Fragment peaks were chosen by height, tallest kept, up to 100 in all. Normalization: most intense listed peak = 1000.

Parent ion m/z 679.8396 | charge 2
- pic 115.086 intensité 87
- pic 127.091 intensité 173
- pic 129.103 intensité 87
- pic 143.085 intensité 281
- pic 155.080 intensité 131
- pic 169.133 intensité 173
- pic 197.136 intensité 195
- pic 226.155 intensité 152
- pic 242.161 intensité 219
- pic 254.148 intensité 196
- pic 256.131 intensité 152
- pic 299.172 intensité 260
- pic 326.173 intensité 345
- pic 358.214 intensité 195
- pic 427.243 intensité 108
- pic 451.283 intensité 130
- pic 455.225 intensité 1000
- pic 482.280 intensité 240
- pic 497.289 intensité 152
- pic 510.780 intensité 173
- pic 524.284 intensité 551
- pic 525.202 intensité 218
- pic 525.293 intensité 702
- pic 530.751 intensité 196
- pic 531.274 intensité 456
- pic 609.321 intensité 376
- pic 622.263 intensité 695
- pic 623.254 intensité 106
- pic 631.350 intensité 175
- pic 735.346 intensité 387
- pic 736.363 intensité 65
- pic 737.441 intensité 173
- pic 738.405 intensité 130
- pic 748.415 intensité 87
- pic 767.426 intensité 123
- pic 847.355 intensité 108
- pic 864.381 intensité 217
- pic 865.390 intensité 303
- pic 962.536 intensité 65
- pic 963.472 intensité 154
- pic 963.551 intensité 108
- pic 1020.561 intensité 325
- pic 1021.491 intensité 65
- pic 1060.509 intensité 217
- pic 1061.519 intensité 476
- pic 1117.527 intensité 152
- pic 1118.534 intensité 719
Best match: AAVGPVEIPS(ph)PNK
Certainty: 99%
Precursor error: +0.3 ppm
Share of listed intensity explained: 35%
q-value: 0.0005
Order not fixed by the main ion series: A1-V3, P11-K13
Assigned peaks:
m/z 358.214: y3 +PNK
m/z 525.202: y4 +S(ph)
m/z 622.263: y5 +P
m/z 735.346: y6 +I
m/z 864.381: y7 +E
m/z 963.472: y8 +V
m/z 1060.509: y9 +P
m/z 530.751: y9 2+
m/z 1117.527: y10 +G
m/z 299.172: b4
m/z 129.103: y1-H2O
m/z 524.284: y5-H3PO4
m/z 847.355: y7-NH3
m/z 962.536: y9-H3PO4
m/z 115.086: a2
m/z 254.148: int(VGP)
m/z 326.173: int(PVE)

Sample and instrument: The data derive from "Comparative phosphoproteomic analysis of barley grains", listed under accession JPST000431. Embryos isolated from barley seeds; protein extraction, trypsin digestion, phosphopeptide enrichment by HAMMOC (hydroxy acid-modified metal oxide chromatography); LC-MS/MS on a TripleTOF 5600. Recorded for this sample: organism: Hordeum vulgare; material: seed embryo; extract: phosphopeptide enrichment (HAMMOC). The peptides result from digestion with trypsin. What were the spectra measured on? TripleTOF 5600.